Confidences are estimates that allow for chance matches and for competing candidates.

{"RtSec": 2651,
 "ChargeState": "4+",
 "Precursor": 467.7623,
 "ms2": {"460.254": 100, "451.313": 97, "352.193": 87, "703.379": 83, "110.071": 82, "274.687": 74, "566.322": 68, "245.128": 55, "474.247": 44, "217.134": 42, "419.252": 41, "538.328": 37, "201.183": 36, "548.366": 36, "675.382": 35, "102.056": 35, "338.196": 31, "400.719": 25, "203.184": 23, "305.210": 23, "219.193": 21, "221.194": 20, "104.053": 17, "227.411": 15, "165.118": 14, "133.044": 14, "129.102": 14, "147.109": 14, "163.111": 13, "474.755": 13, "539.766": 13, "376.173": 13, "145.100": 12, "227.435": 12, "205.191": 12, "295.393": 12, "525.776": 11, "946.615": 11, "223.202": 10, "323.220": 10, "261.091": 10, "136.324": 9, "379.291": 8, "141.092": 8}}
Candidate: [iTRAQ8plex]-NFHPFMELPK[iTRAQ8plex] 99%
Chemical formula: C74[13C]14H134N20[15N]2O20S
Theoretical neutral mass: 1867.0276 Da
Precursor error: -4.0 ppm
Matched intensity: 66%
Cleavages seen: 8 of 9
Measured neutral mass: 1867.020 Da
Order not shown by the fragments: E7-L8
Annotated peaks: immonium E at 102.056, immonium M at 104.053, immonium H at 110.071, internal-PF-28 at 217.134, internal-PF at 245.128, internal-ME at 261.091, y2^2 at 274.687, whole tag at 305.210, b3^2 at 352.193, b4^2 at 400.719, b1 at 419.252, y1 at 451.313, b5^2 at 474.247, a2 at 538.328, b6^2 at 539.766, y2 at 548.366, b2 at 566.322, a3 at 675.382, b3 at 703.379

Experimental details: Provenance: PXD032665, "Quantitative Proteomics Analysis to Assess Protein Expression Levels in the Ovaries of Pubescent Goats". Sample source (organism): Capra hircus. Sample details: strain: Anhui white goat; material: ovary; itraq mix: prepubertal and pubertal ovaries. The protease here was trypsin. Spectrometer: Q Exactive HF.